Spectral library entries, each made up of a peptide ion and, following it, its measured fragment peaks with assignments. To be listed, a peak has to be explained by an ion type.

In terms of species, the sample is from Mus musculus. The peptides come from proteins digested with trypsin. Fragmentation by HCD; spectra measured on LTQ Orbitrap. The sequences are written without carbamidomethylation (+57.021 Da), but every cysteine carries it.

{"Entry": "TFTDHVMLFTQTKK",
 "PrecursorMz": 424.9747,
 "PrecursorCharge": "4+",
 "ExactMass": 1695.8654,
 "mz_values": [342.164,120.081,221.128,110.071,129.102,605.361,453.209,354.141,584.248,230.150,752.430,376.255,487.285,275.208,147.113,253.093,230.113,504.314,865.514,352.163,249.123,130.086,486.304,501.209,231.114,996.554,734.422,237.134,701.324,336.130,212.103,209.140,587.352],
 "intensity_values": [1.000,0.436,0.275,0.203,0.126,0.097,0.095,0.090,0.077,0.064,0.061,0.057,0.046,0.041,0.035,0.034,0.033,0.030,0.027,0.027,0.027,0.027,0.026,0.022,0.022,0.021,0.021,0.020,0.020,0.020,0.019,0.019,0.017],
 "label": ["b6-H2O++","Imm-F","a2","Imm-H","y1-H2O","y5","int(TDHV)","int(TDH)","b5-H2O","int(TK)","y6","y3","y4-NH3","y2","y1","int(DH)","int(TQ)","y4","y7","int(DHV)","b2","y1-NH3","y4-H2O","int(FTDH)","b2-H2O","y8","y6-H2O","int(HV)","b6","int(TDH-H2O)","int(TQ-H2O)","int(HV-CO)","y5-H2O"]}
Posterior probability: 99%

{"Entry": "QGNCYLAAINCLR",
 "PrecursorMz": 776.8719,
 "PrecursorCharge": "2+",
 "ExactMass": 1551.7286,
 "mz_values": [136.076,817.434,746.397,930.519,300.130,443.133,175.119,283.104,1093.587,562.275,767.870,675.357,186.087,388.162],
 "intensity_values": [1.000,0.180,0.126,0.122,0.074,0.064,0.063,0.062,0.057,0.051,0.041,0.041,0.037,0.036],
 "label": ["Imm-Y","y7","y6","y8","b3","b4-NH3","y1","b3-NH3","y9","y4","parent-H2O++","y5","b2","int(INC)"]}
Posterior probability: 99%

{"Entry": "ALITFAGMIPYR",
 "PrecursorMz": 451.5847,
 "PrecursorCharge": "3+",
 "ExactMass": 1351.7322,
 "mz_values": [435.235,175.119,136.076,120.081,157.133,736.380,418.207,338.183,185.128,218.121,807.420,548.318,321.156],
 "intensity_values": [1.000,0.423,0.272,0.209,0.202,0.165,0.147,0.090,0.083,0.075,0.059,0.053,0.043],
 "label": ["y3","y1","Imm-Y","Imm-F","a2","y6","y3-NH3","y2","b2","y3++","y7","y4","y2-NH3"]}
Posterior probability: 99%

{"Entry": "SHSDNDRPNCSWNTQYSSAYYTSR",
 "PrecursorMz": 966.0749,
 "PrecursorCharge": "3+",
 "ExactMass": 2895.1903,
 "mz_values": [225.098,934.429,1097.493,1225.543,1326.591,136.075,847.395,1336.556,110.071,175.119,1120.989,197.103,689.327,1208.528,159.091,760.359,262.151,1328.032,1440.625,1626.723,526.262,827.809,112.087],
 "intensity_values": [1.000,0.503,0.499,0.245,0.240,0.216,0.211,0.192,0.178,0.177,0.171,0.170,0.104,0.100,0.095,0.086,0.080,0.079,0.079,0.071,0.057,0.055,0.051],
 "label": ["b2","y8","y9","y10","y11","Imm-Y","y7","y22++","Imm-H","y1","y18++","a2","y5","y10-NH3","Imm-W","y6","y2","y22-NH3++","y12","y13","y4","b14-NH3++","Imm-R-NH3"]}
Posterior probability: 99%